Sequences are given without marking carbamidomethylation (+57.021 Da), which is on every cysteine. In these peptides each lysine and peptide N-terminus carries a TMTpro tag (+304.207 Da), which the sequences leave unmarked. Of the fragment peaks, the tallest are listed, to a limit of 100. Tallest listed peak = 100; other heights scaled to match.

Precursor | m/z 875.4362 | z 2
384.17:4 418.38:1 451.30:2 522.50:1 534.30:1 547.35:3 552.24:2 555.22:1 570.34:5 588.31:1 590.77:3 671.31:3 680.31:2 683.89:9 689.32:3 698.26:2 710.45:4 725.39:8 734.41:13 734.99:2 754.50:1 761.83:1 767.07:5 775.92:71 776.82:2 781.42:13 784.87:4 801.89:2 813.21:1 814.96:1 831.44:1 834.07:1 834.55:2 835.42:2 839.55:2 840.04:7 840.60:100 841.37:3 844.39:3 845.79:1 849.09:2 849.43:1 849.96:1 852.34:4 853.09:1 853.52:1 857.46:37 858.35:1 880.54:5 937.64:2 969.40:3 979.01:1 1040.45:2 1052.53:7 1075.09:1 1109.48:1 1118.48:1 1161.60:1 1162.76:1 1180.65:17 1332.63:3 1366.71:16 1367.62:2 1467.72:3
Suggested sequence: IEYAVGDGAWTTY
Match confidence: very high, 99%
Modifications: only the fixed ones
Calculated monoisotopic mass: 1748.8582 Da
Backbone bonds with an ion: 9 of 12
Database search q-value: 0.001
Protein: Glycosyl hydrolase (KY5_7052c, A0A291QJS6)
Position in protein: 290-302
Taxon: Streptomyces formicae
Precursor neutral mass: 1748.858 Da
Peptide ends: one end was not made by the enzyme
Annotated peaks: {"b9": 1180.65, "b10": 1366.71, "b4": 781.42, "b7": 1052.53, "b5": 880.54, "y4": 570.34, "y8-H2O": 852.34, "b3": 710.45, "y3": 384.17, "y9": 969.40, "y12": 1332.63, "b11": 1467.72, "b2": 547.35, "b10 13C": 1367.62, "y4-H2O": 552.24, "y10": 1040.45, "y6": 698.26}

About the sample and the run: Taxon: Streptomyces formicae. Conditions of this sample: material: whole-cell biomass; medium: SFM agar; time: 5 days growth. Enzyme used for proteolysis: trypsin. Acquisition details: instrument Orbitrap Eclipse, fragmentation CID. Fragments were measured at unit resolution, so match them within 0.5 m/z.